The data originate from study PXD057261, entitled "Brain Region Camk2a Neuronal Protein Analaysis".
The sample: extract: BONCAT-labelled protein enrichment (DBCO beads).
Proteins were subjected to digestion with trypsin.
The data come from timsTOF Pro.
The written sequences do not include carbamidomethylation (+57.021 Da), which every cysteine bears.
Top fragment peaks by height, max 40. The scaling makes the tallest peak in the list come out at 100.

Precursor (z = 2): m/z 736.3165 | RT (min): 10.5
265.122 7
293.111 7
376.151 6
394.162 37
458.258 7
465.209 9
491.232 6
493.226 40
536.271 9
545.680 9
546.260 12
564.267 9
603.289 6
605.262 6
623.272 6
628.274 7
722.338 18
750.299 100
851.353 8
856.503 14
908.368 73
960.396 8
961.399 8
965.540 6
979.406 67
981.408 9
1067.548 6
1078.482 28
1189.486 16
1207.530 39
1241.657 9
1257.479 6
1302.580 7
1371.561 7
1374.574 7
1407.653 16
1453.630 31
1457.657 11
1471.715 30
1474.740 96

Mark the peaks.
mz,ion
750.30,y6
908.37,y8
979.41,b9
493.23,b4
1207.53,y11
394.16,b3
1078.48,y10
722.34,b7
1189.49,y11-H2O
546.26,b5-H2O
536.27,a5
564.27,b5
961.40,b9-H2O
851.35,y7
265.12,b2
376.15,b3-H2O
603.29,b6-H2O

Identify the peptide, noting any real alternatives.
TYEVAGTPCCSAR
Reliability: 0.99